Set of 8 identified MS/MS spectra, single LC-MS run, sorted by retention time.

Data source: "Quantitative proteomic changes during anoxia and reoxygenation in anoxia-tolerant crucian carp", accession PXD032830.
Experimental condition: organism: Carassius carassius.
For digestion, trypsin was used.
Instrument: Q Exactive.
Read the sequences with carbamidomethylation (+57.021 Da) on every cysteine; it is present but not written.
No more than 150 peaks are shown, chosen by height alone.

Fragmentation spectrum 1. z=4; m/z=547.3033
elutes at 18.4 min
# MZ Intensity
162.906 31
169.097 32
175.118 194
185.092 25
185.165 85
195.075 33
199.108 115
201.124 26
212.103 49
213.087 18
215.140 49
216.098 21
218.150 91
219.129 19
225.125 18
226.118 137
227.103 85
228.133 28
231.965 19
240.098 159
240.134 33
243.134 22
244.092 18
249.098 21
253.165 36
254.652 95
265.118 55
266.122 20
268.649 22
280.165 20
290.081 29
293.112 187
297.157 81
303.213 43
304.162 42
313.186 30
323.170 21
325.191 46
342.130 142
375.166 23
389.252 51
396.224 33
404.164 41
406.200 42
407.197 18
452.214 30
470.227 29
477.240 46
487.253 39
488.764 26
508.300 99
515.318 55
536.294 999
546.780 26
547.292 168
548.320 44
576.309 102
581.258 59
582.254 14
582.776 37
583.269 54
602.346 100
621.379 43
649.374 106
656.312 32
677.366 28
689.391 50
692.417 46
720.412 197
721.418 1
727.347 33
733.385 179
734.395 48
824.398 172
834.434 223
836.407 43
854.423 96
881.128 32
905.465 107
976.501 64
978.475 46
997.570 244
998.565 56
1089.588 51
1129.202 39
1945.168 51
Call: LREHIAPEDKPAQVSPTVAK (90%)
PTMs: none
Peak annotations: 201.124 is y2-17, 218.150 is y2, 253.165 is b2-17, 268.649 is b4^2, 297.157 is internal-PAQ, 325.191 is b5^2, 342.130 is internal-PED, 396.224 is internal-PAQV, 508.300 is a4, 515.318 is y5, 536.294 is b4, 602.346 is y6, 621.379 is a5, 649.374 is b5, 692.417 is a6, 720.412 is b6, 721.418 is b6 isotope, 976.501 is b18-17^2, 997.570 is y10, 998.565 is y10 isotope

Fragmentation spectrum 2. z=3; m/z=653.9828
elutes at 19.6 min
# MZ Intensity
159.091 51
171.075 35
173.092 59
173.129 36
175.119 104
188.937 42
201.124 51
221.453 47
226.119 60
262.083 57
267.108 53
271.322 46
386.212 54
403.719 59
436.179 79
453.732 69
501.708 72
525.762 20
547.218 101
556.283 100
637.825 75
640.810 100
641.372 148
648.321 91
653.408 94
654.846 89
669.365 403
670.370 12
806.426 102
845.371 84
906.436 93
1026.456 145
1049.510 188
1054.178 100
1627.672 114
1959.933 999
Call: RSPQSLHQDFTVQCEK (90%)
PTMs: only the fixed ones
Peak annotations: 403.719 is b7^2, 547.218 is y4-17, 556.283 is b5, 640.810 is b11-17^2, 641.372 is a6, 669.365 is b6, 670.370 is b6 isotope, 806.426 is b7, 1026.456 is y8, 1049.510 is b9, 1959.933 is prec

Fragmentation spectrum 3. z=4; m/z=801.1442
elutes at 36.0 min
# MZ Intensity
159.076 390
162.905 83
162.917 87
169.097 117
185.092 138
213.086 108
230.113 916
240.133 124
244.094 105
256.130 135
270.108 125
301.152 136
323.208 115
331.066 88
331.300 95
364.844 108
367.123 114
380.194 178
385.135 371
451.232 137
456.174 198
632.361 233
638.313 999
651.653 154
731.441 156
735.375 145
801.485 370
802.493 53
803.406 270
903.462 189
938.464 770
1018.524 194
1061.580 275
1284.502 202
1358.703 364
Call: SAAAPPKEDAPPANAPDGDAPAEGTATVVEKEK (90%)
PTMs: none
Peak annotations: 159.076 is b2, 169.097 is internal-AP, 185.092 is internal-PD-28, 213.086 is internal-PD, 230.113 is b3, 240.133 is internal-AAP, 244.094 is internal-GDA, 270.108 is internal-PDG, 301.152 is b4, 323.208 is internal-PPK, 380.194 is b5-18, 385.135 is internal-PDGD, 451.232 is internal-PPANA, 456.174 is internal-PDGDA, 632.361 is y5, 638.313 is internal-PPKEDA, 731.441 is y6, 735.375 is b8-17, 938.464 is b10, 1061.580 is y10, 1358.703 is y13

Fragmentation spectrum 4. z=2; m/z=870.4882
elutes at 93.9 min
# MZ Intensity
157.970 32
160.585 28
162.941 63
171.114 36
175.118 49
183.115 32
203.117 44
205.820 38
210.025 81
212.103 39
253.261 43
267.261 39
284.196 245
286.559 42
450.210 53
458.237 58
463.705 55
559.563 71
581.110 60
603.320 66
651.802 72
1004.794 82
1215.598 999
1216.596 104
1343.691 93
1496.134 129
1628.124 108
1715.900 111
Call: LGIIKPGLTEDELWR (90%)
PTMs: none
Peak annotations: 171.114 is b2, 175.118 is y1, 284.196 is b3, 603.320 is y4, 1215.598 is y10, 1216.596 is y10 isotope, 1343.691 is y11

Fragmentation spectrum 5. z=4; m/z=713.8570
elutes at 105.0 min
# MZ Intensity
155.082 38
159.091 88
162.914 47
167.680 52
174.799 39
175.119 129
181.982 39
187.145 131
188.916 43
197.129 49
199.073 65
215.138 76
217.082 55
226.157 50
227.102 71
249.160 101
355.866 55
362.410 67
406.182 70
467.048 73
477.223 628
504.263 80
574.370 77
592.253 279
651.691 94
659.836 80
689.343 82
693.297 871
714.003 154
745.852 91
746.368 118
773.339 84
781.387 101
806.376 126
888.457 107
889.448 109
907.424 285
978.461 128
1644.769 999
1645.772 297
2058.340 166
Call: KPGMTRDDLFNTNATIVATLTDACAR (90%)
PTMs: only the fixed ones
Peak annotations: 155.082 is internal-PG, 175.119 is y1, 187.145 is internal-TI-28, 197.129 is internal-TI-18, 199.073 is internal-TD-18, 215.138 is internal-TI, 217.082 is internal-TD, 226.157 is b2, 406.182 is y3, 477.223 is y4, 592.253 is y5, 693.297 is y6, 745.852 is b13^2, 781.387 is b14^2, 806.376 is y7, 888.457 is b16^2, 907.424 is y8, 978.461 is y9, 1644.769 is b15-18, 1645.772 is b15-18 isotope

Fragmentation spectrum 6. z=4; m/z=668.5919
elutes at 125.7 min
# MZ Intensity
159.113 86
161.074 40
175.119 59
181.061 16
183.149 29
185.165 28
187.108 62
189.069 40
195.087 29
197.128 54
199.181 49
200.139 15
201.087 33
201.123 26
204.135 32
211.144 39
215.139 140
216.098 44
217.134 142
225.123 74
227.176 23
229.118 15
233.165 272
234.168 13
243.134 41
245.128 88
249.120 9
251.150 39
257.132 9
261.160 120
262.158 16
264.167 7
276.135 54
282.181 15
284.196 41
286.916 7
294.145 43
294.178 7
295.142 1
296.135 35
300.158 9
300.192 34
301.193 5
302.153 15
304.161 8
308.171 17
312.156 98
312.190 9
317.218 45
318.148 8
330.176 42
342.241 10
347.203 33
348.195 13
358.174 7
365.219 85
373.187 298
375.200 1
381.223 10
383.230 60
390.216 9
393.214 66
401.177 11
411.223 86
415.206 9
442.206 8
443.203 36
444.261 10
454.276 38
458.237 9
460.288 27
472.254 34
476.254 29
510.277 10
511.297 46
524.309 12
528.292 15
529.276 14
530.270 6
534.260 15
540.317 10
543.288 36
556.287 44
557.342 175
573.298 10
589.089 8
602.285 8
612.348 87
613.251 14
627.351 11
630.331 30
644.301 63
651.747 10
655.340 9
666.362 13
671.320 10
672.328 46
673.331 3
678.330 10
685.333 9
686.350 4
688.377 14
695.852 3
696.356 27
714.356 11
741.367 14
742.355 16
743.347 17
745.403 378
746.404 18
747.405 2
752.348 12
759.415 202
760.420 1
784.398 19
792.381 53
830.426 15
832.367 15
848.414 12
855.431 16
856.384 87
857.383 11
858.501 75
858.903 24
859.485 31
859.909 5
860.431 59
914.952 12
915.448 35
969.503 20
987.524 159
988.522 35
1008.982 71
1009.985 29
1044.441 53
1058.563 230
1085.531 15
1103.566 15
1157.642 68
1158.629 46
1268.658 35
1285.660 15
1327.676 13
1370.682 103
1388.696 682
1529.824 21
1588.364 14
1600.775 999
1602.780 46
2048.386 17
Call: ELSVLLGMLDPDERDKDGMPLTAR (99%)
PTMs: none
Peak annotations: 159.113 is internal-SV-28, 161.074 is internal-GM-28, 175.119 is y1, 183.149 is internal-PL-28, 187.108 is internal-SV, 189.069 is internal-GM, 199.181 is internal-LL-28, 201.123 is internal-LS, 211.144 is internal-PL, 215.139 is a2, 225.123 is b2-18, 227.176 is internal-LL, 229.118 is internal-LD, 243.134 is b2, 282.181 is internal-LSV-18, 284.196 is internal-LLG, 300.192 is internal-LSV, 301.193 is internal-LSV isotope, 302.153 is internal-LGM, 312.156 is b3-18, 312.190 is internal-PLT, 330.176 is y9^3, 347.203 is y3, 383.230 is internal-PLTA, 401.177 is internal-DER, 411.223 is b4-18, 460.288 is y4, 524.309 is b5-18, 529.276 is internal-ERDK, 534.260 is y14^3, 540.317 is y5-17, 557.342 is y5, 630.331 is y11^2, 688.377 is y6, 745.403 is y7, 746.404 is y7 isotope, 747.405 is y7 2nd isotope, 792.381 is y14-17^2, 860.431 is y8, 914.952 is y16^2, 1008.982 is y18^2, 1370.682 is y12-18, 1388.696 is y12, 1600.775 is y14
Likely interfering peptide: FLSQPFQVAEVFTGHLGK (3+), giving 204.135 is y2, 261.160 is b2, 317.218 is y3, 348.195 is b3, 454.276 is y4, 476.254 is b4, 511.297 is y5, 612.348 is y6, 759.415 is y7, 987.524 is y9, 1058.563 is y10

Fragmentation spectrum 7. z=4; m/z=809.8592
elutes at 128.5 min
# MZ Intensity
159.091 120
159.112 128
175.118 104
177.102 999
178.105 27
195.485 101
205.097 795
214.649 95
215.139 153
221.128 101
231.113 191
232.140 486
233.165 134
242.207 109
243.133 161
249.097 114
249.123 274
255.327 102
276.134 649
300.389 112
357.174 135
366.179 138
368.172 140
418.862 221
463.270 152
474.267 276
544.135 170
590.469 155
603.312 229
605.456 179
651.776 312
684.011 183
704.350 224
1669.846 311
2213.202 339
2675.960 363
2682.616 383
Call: GFAFLEFESVEDAKEAMENCNNTEIEGR (90%)
PTMs: only the fixed ones
Peak annotations: 175.118 is y1, 177.102 is a2, 178.105 is a2 isotope, 205.097 is b2, 215.139 is internal-LE-28, 232.140 is y2, 243.133 is internal-LE, 276.134 is b3, 366.179 is internal-FAF, 474.267 is y4, 603.312 is y5, 704.350 is y6

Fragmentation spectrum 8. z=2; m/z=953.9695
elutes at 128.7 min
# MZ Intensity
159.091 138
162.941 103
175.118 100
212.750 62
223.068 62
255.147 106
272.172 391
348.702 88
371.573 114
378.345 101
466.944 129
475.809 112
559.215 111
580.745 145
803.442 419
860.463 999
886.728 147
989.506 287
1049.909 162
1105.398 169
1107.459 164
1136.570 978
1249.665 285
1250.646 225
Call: VAGDEWLFEGPGTYIPR (90%)
PTMs: none
Peak annotations: 159.091 is imm. W, 175.118 is y1, 255.147 is y2-17, 272.172 is y2, 803.442 is y7, 860.463 is y8, 989.506 is y9, 1136.570 is y10, 1249.665 is y11